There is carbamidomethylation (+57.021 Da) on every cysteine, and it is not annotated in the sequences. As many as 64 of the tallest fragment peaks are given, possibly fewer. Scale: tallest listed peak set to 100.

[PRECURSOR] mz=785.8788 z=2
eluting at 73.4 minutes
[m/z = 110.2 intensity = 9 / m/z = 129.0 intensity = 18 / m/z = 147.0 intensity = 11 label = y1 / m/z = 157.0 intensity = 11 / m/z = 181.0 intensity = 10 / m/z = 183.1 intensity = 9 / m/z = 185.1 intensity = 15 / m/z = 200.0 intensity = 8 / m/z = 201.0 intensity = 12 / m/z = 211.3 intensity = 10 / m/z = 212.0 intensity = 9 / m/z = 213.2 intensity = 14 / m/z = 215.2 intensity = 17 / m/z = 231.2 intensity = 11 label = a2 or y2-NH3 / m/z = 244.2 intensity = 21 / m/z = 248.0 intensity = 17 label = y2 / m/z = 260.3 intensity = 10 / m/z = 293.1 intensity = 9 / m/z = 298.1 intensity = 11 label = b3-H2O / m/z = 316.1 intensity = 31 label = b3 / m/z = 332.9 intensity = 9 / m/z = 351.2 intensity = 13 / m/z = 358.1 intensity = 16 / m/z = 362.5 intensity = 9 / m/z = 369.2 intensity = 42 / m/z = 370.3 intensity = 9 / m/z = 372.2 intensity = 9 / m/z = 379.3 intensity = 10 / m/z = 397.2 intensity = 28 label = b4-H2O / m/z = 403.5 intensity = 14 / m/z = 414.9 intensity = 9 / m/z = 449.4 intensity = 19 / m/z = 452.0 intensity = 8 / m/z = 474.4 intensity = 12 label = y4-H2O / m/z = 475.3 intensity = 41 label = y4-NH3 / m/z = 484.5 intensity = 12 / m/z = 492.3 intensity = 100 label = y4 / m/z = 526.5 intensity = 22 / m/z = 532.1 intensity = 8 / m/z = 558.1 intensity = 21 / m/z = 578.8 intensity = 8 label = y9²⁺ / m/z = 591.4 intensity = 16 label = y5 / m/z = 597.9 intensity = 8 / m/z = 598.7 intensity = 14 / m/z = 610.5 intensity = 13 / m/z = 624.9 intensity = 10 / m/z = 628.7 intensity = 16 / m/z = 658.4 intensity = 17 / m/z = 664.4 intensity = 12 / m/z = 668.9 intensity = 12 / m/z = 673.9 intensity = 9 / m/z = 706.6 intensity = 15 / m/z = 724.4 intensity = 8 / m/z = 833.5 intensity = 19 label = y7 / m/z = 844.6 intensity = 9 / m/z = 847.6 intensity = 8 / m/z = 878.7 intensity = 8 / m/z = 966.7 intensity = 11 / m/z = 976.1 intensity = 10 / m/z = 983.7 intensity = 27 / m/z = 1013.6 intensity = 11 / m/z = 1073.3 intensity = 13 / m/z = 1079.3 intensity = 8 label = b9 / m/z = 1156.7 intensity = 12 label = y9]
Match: EEGVYCEIVPFTK (prob. 99%)
Share of listed intensity explained: 33%

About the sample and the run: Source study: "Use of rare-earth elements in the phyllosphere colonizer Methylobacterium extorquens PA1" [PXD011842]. The sample was obtained from Methylorubrum extorquens PA1. The peptides result from digestion with trypsin. Spectra were acquired by HCD fragmentation; the instrument was Orbitrap Fusion. Expect fragment mass errors of up to 0.5 m/z.